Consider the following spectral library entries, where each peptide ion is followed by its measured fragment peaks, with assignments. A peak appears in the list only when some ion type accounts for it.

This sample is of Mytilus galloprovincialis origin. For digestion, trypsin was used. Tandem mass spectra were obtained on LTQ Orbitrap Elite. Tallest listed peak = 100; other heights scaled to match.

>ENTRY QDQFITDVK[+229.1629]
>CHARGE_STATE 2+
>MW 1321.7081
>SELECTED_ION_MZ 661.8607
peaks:
1. 120.081; 22 immonium F
2. 216.098; 13 a2
3. 226.082; 43 b2-H2O
4. 227.066; 49 b2-NH3
5. 230.170; 54 cleaved tag
6. 244.092; 87 b2
7. 248.140; 15 internal QF-CO
8. 276.134; 9 internal QF
9. 354.141; 30 b3-H2O
10. 355.125; 75 b3-NH3
11. 372.151; 49 b3
12. 376.275; 72 y1
13. 475.344; 84 y2
14. 501.209; 11 b4-H2O
15. 590.371; 43 y3
16. 691.418; 100 y4
17. 804.503; 36 y5
18. 951.571; 16 y6
Conf.: 0.99

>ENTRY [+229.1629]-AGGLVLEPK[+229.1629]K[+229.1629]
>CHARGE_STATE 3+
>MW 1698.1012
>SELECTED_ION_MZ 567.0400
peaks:
1. 230.170; 100 cleaved tag
2. 273.212; 16 a1
3. 301.207; 17 b1
4. 376.275; 18 y1
5. 415.250; 30 b3
6. 500.338; 20 a4
7. 528.334; 26 b4
8. 627.403; 25 b5
9. 740.485; 13 b6
10. 830.577; 5 y3
11. 869.528; 16 b7
12. 959.626; 9 y4
Conf.: 0.90
Not ruled out: [+229.1629]-AGGLVLEK[+229.1629]PK[+229.1629] (prob. 0.10)